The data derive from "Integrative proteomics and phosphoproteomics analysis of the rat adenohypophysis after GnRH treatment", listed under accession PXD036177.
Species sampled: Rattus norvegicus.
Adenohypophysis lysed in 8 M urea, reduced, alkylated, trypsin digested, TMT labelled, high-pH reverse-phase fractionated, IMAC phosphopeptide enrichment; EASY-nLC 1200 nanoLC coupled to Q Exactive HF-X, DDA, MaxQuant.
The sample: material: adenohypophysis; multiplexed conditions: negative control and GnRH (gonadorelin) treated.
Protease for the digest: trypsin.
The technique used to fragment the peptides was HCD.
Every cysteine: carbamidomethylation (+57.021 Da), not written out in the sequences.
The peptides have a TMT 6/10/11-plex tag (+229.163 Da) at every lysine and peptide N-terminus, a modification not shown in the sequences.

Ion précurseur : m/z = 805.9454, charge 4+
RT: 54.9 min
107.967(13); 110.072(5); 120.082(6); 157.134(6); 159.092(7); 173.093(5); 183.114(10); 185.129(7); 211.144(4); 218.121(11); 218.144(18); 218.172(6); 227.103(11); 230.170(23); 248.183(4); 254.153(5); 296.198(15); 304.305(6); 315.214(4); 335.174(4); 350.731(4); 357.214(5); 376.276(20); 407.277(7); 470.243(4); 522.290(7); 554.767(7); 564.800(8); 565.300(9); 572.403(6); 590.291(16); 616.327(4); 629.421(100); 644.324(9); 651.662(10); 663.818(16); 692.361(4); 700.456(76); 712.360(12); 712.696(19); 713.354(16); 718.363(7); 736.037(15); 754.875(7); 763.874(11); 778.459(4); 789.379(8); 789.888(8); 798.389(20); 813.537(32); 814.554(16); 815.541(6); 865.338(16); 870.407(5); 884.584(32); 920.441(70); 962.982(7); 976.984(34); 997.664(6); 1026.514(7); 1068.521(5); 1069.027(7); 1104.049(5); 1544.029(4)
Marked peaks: y4 = 629.421 | y5 = 700.456 | b15(2+) = 920.441 | b16(2+) = 976.984 | y6 = 813.537 | y7 = 884.584 | intact tag = 230.170 | b13-H2O(2+) = 798.389 | y1 = 376.276 | b10(2+) = 663.818 | b9(2+) = 590.291 | b11(2+) = 713.354 | b12(2+) = 763.874 | internal-PE = 227.103 | b4 = 644.324 | b8(2+) = 554.767 | y6(2+) = 407.277 | b12-H2O(2+) = 754.875 | b18-NH3(2+)+i = 1069.027 | b17(2+) = 1026.514 | internal-AL = 185.129 | internal-AL-CO = 157.134 | immonium F = 120.082 | y3 = 572.403 | y8 = 997.664 | immonium H = 110.072 | internal-TALA = 357.214 | b6 = 870.407 | internal-TA = 173.093 | b18-NH3(2+) = 1068.521 | b19-NH3(2+) = 1104.049 | y5(2+) = 350.731 | y4(2+) = 315.214 | a4 = 616.327
Proposed peptides: {"NDANPETHAFVTSPEIVTALAIAGT[-18.0106]LK": 0.85}
PTMs: dehydration on T25 | Molecular formula: C139[13C]8H236N34[15N]2O44 | Monoisotopic mass: 3219.7545 Da | Precursor error: -0.6 ppm | Intensity explained: 69% | Backbone bonds with an ion: 17 of 26 | Species: Rattus norvegicus | Measured neutral mass: 3219.752 Da | Residues whose order the peaks leave open: N1-N4, P5-E6, T7-H8, S13-E15, T18-A19, T25-L26